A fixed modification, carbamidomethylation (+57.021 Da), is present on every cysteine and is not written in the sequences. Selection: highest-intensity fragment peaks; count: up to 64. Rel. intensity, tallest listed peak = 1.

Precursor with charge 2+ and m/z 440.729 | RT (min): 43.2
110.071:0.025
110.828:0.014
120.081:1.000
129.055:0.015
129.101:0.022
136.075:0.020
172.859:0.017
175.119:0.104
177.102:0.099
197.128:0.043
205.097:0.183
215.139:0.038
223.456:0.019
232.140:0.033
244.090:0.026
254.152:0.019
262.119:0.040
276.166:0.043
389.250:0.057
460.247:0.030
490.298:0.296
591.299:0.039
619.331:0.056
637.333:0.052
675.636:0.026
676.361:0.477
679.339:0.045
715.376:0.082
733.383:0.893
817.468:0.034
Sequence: FGGETLTR (confident)
PTMs: none
Elemental formula: C38H61N11O13
Explained intensity: 88%
Backbone bonds with an ion: 7 of 7
Taxon: Homo sapiens
Annotated peaks: 120.081 (imm. F), 175.119 (y1), 177.102 (a2), 197.128 (TL-18 internal), 205.097 (b2), 215.139 (TL internal), 244.090 (GGE internal), 262.119 (b3), 276.166 (y2), 389.250 (y3), 490.298 (y4), 676.361 (y6), 715.376 (y7-18), 733.383 (y7)

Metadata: The sample was prepared from Homo sapiens. Fragmentation was carried out by HCD.